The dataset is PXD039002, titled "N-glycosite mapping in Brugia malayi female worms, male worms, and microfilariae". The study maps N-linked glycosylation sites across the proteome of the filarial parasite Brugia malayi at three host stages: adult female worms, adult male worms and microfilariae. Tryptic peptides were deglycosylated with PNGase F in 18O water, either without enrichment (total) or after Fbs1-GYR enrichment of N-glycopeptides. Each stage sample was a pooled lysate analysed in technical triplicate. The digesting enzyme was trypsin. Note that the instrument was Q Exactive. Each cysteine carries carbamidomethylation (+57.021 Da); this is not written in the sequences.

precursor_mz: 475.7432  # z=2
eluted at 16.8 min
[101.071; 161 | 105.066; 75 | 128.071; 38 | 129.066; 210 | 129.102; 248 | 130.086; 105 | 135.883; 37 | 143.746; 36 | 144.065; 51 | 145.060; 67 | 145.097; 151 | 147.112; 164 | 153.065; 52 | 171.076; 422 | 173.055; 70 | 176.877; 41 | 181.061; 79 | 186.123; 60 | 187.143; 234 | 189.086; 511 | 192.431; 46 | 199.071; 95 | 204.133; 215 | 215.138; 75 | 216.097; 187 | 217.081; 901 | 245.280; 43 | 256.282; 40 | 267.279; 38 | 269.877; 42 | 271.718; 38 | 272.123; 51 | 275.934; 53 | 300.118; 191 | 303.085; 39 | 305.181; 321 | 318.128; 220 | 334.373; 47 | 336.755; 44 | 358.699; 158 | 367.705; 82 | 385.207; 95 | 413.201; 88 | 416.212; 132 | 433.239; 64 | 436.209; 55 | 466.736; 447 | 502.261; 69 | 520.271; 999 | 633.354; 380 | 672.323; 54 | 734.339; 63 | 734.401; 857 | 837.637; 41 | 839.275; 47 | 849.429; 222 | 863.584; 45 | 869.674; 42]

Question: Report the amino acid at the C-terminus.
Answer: It is lysine (K).

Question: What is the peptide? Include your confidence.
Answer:
1. TDTISQTGK (0.99)

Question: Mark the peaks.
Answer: {"147.11": "y1", "204.13": "y2", "305.18": "y3", "433.24": "y4", "520.27": "y5", "633.35": "y6", "734.40": "y7", "367.71": "y7²⁺", "849.43": "y8", "217.08": "b2", "318.13": "b3", "129.10": "y1-H2O", "130.09": "y1-NH3", "186.12": "y2-H2O", "416.21": "y4-NH3", "502.26": "y5-H2O", "358.70": "y7-H2O²⁺", "199.07": "b2-H2O", "300.12": "b3-H2O", "413.20": "b4-H2O", "189.09": "a2", "466.74": "p-H2O²⁺", "187.14": "internal TI-CO", "215.14": "internal TI", "216.10": "internal SQ", "101.07": "Q immonium"}

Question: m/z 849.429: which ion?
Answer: m/z 849.429 = y8; the last 8 residues (DTISQTGK), charge 1+.

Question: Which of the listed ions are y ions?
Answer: y1, y2, y3, y4, y5, y6, y7 and y8.